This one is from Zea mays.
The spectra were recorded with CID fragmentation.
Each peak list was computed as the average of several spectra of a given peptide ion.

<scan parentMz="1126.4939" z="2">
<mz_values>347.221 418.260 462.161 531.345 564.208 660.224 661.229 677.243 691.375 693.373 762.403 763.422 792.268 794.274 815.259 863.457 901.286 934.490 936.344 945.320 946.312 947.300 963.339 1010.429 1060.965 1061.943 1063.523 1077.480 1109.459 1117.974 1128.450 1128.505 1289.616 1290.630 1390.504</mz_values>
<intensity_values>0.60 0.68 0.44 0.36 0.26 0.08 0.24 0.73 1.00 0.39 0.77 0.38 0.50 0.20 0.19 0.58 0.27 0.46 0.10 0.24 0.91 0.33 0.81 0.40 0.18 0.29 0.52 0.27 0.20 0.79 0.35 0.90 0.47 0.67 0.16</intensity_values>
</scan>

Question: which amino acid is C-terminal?
K (lysine).

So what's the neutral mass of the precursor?
Neutral mass: 2250.973 Da; formula: (m/z − 1.00728) × 2.

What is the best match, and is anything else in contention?
MTNDTNDGNPEEATAC[Carbamidomethyl]IALSK - firm

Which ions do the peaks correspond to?
| m/z | ion |
|---|---|
| 347.221 | y3+ |
| 418.260 | y4+ |
| 462.161 | b4+ |
| 531.345 | y5+ |
| 660.224 | b6-NH3+ |
| 677.243 | b6+ |
| 691.375 | y6+ |
| 762.403 | y7+ |
| 792.268 | b7+ |
| 863.457 | y8+ |
| 934.490 | y9+ |
| 945.320 | b9-H2O+ |
| 946.312 | b9-NH3+ |
| 947.300 | b9-NH3+ M+1 |
| 963.339 | b9+ |
| 1010.429 | y19++ |
| 1060.965 | y20++ |
| 1063.523 | y10+ |
| 1117.974 | precursor-NH3++ |
| 1289.616 | y12+ |
| 1290.630 | y12+ M+1 |

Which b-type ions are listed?
b4, b6, b7 and b9.

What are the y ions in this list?
y3, y4, y5, y6, y7, y8, y9, y10, y12, y19 and y20.

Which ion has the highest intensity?
The ion y6+ gives the peak at m/z 691.375; it corresponds to the last 6 residues (CIALSK), charge 1+.